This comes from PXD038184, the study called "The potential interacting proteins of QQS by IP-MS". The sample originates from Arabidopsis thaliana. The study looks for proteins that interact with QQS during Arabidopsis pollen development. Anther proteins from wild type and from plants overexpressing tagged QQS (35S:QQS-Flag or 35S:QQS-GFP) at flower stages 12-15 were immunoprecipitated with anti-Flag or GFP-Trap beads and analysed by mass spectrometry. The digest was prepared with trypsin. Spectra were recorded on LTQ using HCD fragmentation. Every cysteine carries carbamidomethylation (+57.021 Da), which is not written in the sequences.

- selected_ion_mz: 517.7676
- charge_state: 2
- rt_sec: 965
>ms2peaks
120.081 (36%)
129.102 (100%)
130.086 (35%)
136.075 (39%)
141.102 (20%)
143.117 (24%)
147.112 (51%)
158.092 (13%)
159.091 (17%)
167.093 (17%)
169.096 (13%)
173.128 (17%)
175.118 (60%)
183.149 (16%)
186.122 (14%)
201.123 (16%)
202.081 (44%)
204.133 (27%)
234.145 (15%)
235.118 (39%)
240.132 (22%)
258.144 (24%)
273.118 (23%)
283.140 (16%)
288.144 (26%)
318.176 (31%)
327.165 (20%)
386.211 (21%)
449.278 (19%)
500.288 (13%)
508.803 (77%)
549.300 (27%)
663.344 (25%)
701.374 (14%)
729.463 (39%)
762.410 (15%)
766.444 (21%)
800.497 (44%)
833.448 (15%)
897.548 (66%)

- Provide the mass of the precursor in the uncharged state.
  Computed: 1033.521 Da. Method: (m/z − 1.00728) × 2.

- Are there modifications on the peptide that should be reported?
  No, none.

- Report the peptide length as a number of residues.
  Length: 10 residues.

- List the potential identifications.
  SNAVNPFSAK (prob. 99%)

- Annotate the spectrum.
  Imm-F 120.081, y1-18 129.102, y1-17 130.086, y1 147.112, y2-17 201.123, b2 202.081, b3 273.118, y5 549.300, y6 663.344, y7 762.410, y8 833.448

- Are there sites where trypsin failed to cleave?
  No missed cleavages.

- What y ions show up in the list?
  y1, y5, y6, y7 and y8.

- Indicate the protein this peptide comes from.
  Threonine synthase 1, chloroplastic (TS1, Q9S7B5), residues 73 to 82; it is shared, with other genes numbering 1.